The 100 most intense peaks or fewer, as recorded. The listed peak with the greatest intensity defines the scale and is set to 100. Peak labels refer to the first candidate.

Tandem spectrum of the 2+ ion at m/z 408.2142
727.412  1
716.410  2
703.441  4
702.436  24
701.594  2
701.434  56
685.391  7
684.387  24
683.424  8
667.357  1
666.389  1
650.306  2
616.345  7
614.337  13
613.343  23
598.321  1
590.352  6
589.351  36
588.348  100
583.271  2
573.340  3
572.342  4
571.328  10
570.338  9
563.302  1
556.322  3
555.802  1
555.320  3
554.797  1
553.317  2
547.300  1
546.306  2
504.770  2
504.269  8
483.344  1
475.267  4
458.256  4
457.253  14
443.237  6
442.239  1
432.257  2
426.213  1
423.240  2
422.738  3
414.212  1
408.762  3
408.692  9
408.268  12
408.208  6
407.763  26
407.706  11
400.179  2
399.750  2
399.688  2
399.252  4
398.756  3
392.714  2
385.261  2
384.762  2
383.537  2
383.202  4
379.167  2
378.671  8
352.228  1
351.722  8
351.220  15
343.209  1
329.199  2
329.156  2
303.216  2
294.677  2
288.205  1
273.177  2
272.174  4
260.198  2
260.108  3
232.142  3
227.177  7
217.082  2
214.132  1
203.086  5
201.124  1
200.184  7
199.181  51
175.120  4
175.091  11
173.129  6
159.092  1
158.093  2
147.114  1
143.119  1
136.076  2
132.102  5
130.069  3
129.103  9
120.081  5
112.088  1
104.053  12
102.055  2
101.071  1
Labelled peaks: 175.120 (y1), 272.174 (y2), 329.199 (y3), 443.237 (y4), 613.343 (y6), 684.387 (y7), 203.086 (b2), 260.108 (b3), 158.093 (y1-NH3), 426.213 (y4-NH3), 667.357 (y7-NH3), 175.091 (a2), 104.053 (immonium M), 112.088 (immonium R-NH3), 685.391 (y7 iso1)
Matches:
1) MAGLNGPR: almost certain
PTMs: none
Theoretical neutral mass: 814.4120 Da
Precursor error: +2.3 ppm
Matched intensity: 15%
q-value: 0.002
From protein: LL-diaminopimelate aminotransferase (dapL, A0A1M6BR64)
Neutral mass: 814.414 Da
Order not fixed by the main ion series: none

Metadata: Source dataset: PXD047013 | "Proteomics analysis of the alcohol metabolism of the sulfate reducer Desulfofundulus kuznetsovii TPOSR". The specimen is from Desulfofundulus sp. TPOSR. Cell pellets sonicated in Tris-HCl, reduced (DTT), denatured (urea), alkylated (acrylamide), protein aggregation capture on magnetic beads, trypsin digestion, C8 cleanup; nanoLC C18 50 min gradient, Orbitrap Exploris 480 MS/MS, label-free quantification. Recorded for this sample: strain: TPOSR (DSM 110707); genome: GCF_011393055.1; material: cells; treatment: lactate (20 mM) as electron donor; time: mid-exponential phase. Digested with trypsin. Spectra from Orbitrap Exploris 480, fragmentation method HCD.